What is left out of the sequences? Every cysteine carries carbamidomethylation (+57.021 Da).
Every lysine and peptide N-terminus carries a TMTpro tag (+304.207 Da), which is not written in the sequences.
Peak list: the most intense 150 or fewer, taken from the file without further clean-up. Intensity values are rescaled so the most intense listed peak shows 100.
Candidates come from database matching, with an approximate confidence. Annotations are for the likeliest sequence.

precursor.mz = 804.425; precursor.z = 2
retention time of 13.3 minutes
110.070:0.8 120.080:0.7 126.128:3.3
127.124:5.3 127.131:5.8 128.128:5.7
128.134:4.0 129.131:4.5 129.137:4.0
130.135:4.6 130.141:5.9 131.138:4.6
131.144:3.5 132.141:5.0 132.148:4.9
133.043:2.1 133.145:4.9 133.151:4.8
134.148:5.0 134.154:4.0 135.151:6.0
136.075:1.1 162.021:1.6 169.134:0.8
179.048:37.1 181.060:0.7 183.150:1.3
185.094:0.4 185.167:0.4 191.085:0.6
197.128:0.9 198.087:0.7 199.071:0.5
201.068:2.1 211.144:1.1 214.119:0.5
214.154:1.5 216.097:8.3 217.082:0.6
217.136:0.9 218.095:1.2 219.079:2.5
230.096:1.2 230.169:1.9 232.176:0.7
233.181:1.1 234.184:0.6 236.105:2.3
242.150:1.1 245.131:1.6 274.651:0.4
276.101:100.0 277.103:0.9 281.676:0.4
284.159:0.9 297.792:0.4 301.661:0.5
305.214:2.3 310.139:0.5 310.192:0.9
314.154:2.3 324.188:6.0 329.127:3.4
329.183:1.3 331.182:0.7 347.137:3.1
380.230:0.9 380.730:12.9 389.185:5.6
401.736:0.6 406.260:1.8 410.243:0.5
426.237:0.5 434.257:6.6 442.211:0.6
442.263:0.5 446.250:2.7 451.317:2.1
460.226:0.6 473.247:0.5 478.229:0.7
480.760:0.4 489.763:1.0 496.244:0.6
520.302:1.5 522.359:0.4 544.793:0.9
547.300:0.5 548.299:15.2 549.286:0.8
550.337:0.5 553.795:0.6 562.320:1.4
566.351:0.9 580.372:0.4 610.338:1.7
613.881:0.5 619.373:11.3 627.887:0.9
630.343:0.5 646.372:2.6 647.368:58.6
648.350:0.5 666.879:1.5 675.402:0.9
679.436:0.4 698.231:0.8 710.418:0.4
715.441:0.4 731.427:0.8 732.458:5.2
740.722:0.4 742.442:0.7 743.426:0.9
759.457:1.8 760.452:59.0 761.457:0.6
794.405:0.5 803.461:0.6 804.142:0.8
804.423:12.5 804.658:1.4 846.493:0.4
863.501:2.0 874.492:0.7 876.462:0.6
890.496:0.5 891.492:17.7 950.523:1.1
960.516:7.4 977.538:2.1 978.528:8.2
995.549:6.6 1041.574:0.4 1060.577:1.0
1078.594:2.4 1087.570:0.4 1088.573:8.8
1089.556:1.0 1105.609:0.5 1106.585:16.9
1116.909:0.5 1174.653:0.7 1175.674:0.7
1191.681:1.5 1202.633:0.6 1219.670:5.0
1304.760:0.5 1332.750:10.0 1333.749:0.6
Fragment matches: 179.048 -> y1 +C, 276.101 -> y2 +P, 389.185 -> y3 +L, 434.257 -> b1 +E, 548.299 -> b2 +N, 647.368 -> b3 +V, 760.452 -> b4 +I, 891.492 -> b5 +M, 978.528 -> b6 +S, 1106.585 -> b7 +Q, 1219.670 -> b8 +I, 1332.750 -> b9 +L, 630.343 -> b3-NH3, 742.442 -> b4-H2O, 743.426 -> b4-NH3, 960.516 -> b6-H2O, 1088.573 -> b7-H2O, 1089.556 -> b7-NH3, 1202.633 -> b8-NH3, 406.260 -> a1, 520.302 -> a2, 619.373 -> a3, 732.458 -> a4, 863.501 -> a5, 950.523 -> a6, 1078.594 -> a7, 1304.760 -> a9, 804.423 -> prec++, 183.150 -> internal LP-CO, 191.085 -> internal MS-CO, 198.087 -> internal SQ-H2O, 201.068 -> internal MS-H2O, 211.144 -> internal LP, 214.119 -> internal NV, 214.154 -> internal QI-CO, 216.097 -> internal SQ, 217.136 -> internal IM-CO, 219.079 -> internal MS, 242.150 -> internal QI, 245.131 -> internal IM, 329.127 -> internal MSQ-H2O, 329.183 -> internal SQI, 347.137 -> internal MSQ, 442.263 -> internal SQIL, 460.226 -> internal IMSQ, 133.043 -> immonium C(cam), 305.214 -> whole tag, 126.128 -> reporter ion, 127.124 -> reporter ion, 127.131 -> reporter ion, 128.128 -> reporter ion, 128.134 -> reporter ion, 129.131 -> reporter ion, 129.137 -> reporter ion, 130.135 -> reporter ion, 130.141 -> reporter ion, 131.138 -> reporter ion, 131.144 -> reporter ion, 132.141 -> reporter ion, 132.148 -> reporter ion, 133.145 -> reporter ion, 133.151 -> reporter ion, 134.148 -> reporter ion, 134.154 -> reporter ion, 135.151 -> reporter ion, 277.103 -> y2 M+1, 761.457 -> b4 M+1, 1333.749 -> b9 M+1
Shortlist:
1. ENVIMSQILPC	0.99
PTMs: only the fixed ones
Chemical formula: C63[13C]7H119N15[15N]2O21S2
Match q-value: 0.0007
Protein match: Serine/threonine-protein phosphatase 2A 65 kDa regulatory subunit A alpha isoform (PPP2R1A, P30153)
Species: Homo sapiens
Measured neutral mass: 1606.835 Da
Cleavage: one end was not made by the enzyme

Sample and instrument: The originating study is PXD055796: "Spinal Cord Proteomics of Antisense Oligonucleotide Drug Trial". The sample originates from Homo sapiens. The sample: run type: fraction series; material: spinal cord tissue; extract: high-pH reversed-phase peptide fraction; fraction: 87. Protease for the digest: trypsin. Acquisition: HCD on Orbitrap Astral.